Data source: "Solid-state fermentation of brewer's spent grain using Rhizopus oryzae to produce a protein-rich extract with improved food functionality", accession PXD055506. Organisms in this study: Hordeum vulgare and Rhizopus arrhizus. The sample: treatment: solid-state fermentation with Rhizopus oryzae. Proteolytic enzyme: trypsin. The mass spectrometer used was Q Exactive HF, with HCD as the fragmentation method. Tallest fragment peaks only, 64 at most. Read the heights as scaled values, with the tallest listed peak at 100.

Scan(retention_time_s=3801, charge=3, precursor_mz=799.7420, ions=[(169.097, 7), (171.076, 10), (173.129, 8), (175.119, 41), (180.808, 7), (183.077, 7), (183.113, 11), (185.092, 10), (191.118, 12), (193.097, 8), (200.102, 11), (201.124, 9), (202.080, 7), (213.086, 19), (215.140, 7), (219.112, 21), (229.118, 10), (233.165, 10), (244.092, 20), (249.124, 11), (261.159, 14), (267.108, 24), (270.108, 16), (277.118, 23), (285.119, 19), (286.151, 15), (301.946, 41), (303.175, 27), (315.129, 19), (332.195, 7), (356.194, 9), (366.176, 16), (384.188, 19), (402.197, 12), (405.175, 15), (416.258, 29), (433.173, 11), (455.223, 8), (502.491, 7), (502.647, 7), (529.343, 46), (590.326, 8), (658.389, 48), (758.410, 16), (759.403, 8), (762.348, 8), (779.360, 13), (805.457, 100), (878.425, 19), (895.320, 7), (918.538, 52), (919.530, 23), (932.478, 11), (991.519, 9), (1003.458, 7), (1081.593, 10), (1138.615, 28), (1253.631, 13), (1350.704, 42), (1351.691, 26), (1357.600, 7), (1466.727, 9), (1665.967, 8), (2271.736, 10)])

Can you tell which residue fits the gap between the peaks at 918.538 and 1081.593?
The two peaks differ by 163.055; this matches tyrosine (Y), residue mass 163.063.

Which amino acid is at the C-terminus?
Arginine (R)

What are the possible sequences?
* GGSTVIAFAQDPDGYLFELIQR	0.99

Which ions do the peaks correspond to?
y1 175.12; y2 303.18; y3 416.26; y4 529.34; y5 658.39; y6 805.46; y7 918.54; y8 1081.59; y9 1138.62; y10 1253.63; y11 1350.70; b3 202.08; b5 402.20; b10 932.48; y2-NH3 286.15; b4-H2O 285.12; b5-H2O 384.19; internal TV-CO 173.13; internal TV-H2O 183.11; internal DP-CO 185.09; internal AF-CO 191.12; internal AQ 200.10; internal TV 201.12; internal DP 213.09; internal AF 219.11; internal LF-CO 233.17; internal QD 244.09; internal FE-CO 249.12; internal LF 261.16; internal PDG 270.11; internal FE 277.12; internal AQD 315.13; internal IAF 332.20

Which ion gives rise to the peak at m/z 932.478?
m/z 932.478 = b10; the first 10 residues (GGSTVIAFAQ), charge 1+.

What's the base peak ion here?
m/z 805.457 is due to y6, that is, the last 6 residues (FELIQR), charge 1+.

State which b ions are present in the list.
b3, b5 and b10.